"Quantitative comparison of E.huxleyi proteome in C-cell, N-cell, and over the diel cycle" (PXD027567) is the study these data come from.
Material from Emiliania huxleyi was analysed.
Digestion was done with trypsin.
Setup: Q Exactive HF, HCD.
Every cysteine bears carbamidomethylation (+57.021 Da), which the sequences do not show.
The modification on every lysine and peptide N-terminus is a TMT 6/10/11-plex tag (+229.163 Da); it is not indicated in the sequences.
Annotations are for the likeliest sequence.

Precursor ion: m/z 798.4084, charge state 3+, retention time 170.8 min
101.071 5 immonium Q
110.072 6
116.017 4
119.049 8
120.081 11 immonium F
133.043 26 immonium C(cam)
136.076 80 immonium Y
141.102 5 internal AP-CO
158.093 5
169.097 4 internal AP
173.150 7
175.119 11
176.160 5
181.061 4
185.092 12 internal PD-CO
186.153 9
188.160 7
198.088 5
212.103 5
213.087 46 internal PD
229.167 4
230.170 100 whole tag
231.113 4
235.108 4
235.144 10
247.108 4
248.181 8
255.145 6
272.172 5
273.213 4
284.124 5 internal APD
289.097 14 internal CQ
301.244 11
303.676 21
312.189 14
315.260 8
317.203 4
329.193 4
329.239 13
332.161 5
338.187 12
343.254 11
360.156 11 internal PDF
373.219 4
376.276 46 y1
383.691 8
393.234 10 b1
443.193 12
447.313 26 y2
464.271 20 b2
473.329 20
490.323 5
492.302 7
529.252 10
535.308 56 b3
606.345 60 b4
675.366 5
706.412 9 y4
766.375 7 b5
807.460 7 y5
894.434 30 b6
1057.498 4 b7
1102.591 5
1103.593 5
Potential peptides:
1) YAAACQYVAPDFTVCAK: very strong, 99%
Mods: only the fixed ones
Chemical formula: C102[13C]8H167N23[15N]2O30S2
Error: +3.0 ppm
Explained intensity: 66%
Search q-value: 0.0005
Measured neutral mass: 2392.203 Da